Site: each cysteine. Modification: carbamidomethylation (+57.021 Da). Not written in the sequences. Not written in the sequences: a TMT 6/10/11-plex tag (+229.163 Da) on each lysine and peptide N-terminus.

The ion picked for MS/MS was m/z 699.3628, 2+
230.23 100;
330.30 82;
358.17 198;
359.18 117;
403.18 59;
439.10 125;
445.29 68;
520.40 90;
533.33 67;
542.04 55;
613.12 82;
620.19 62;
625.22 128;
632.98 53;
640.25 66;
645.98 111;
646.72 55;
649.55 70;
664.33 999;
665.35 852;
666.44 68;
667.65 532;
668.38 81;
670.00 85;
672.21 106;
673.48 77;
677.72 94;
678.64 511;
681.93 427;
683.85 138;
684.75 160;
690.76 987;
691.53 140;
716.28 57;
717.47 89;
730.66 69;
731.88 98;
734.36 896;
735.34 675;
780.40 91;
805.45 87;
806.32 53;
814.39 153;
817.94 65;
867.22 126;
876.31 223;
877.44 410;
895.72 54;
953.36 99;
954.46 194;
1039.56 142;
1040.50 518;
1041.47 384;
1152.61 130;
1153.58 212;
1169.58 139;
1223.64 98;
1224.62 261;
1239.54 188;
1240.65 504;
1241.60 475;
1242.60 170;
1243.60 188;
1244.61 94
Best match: QSSSDAAYLAR (near certain)
Precursor mass error: -2.8 ppm
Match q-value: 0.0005
Specificity: one end was not made by the enzyme
Order not shown by the fragments: S3-D5
Peak identities:
230.23 100 ?;
330.30 82 a(1);
358.17 198 b(1);
359.18 117 y(3);
403.18 59 ?;
439.10 125 ?;
445.29 68 b(2);
520.40 90 ?;
533.33 67 ?;
542.04 55 ?;
613.12 82 ?;
620.19 62 ?;
625.22 128 ?;
632.98 53 ?;
640.25 66 ?;
645.98 111 ?;
646.72 55 ?;
649.55 70 ?;
664.33 999 y(6);
665.35 852 ?;
666.44 68 ?;
667.65 532 ?;
668.38 81 ?;
670.00 85 ?;
672.21 106 ?;
673.48 77 ?;
677.72 94 ?;
678.64 511 ?;
681.93 427 ?;
683.85 138 ?;
684.75 160 ?;
690.76 987 precursor-H2O^2;
691.53 140 ?;
716.28 57 b(5)-H2O;
717.47 89 ?;
730.66 69 ?;
731.88 98 ?;
734.36 896 b(5);
735.34 675 ?;
780.40 91 ?;
805.45 87 b(6);
806.32 53 b(6) isotope;
814.39 153 ?;
817.94 65 ?;
867.22 126 ?;
876.31 223 b(7);
877.44 410 ?;
895.72 54 ?;
953.36 99 y(9);
954.46 194 ?;
1039.56 142 b(8);
1040.50 518 y(10);
1041.47 384 y(10) isotope;
1152.61 130 b(9);
1153.58 212 ?;
1169.58 139 ?;
1223.64 98 b(10);
1224.62 261 ?;
1239.54 188 ?;
1240.65 504 ?;
1241.60 475 ?;
1242.60 170 ?;
1243.60 188 ?;
1244.61 94 ?

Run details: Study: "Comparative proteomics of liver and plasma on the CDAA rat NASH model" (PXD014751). The sample comes from Rattus norvegicus. Sample details: strain: Han Wistar (RjHan:WI); time: 12 weeks on diet; diet: CDAA and CSAA animals mixed in one TMT plex. Peptides were generated by digestion with trypsin. Instrument: Orbitrap Fusion Lumos (fragmentation by CID). Fragment tolerance: 0.5 m/z.